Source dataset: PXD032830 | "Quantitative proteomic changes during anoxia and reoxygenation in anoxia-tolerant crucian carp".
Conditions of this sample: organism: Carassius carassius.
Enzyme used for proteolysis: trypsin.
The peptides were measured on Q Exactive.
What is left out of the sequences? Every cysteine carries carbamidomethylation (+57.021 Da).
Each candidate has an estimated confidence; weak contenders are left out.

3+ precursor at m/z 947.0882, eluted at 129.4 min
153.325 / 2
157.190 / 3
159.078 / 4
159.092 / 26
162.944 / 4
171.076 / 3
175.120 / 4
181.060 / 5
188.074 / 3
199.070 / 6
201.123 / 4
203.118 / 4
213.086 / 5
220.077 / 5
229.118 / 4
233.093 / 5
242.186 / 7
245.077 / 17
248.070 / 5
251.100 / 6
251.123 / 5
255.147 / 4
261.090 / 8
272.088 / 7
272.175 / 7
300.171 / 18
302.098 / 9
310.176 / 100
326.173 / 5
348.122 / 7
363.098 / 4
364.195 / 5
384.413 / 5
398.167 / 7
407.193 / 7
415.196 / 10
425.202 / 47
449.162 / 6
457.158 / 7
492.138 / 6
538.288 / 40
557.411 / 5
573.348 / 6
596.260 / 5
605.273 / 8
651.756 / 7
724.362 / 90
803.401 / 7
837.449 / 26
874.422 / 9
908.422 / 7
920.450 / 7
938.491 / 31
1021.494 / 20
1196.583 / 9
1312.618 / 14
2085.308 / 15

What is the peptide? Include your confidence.
1. IKVTMDDAFMESCDEETLWLDYK	confident

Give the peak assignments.
159.092 [immonium W], 201.123 [internal VT], 220.077 [internal SC-CO], 229.118 [internal LD], 233.093 [internal TM], 242.186 [b2], 245.077 [internal DE], 248.070 [internal SC], 261.090 [internal ME], 272.175 [internal LW-CO], 300.171 [internal LW], 302.098 [internal DDA], 310.176 [y2], 348.122 [internal TMD], 363.098 [internal SCD], 407.193 [y3-H2O], 415.196 [internal WLD], 425.202 [y3], 492.138 [internal ESCD], 538.288 [y4], 573.348 [b5], 724.362 [y5], 803.401 [b7], 837.449 [y6], 874.422 [b8], 938.491 [y7], 1021.494 [b9], 1196.583 [y9]

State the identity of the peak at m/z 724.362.
m/z 724.362, ion y5, the last 5 residues (WLDYK), charge 1+.

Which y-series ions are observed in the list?
y2, y3, y4, y5, y6, y7 and y9.

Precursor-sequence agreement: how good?
Calculated m/z 947.0886 implies an error of -0.4 ppm.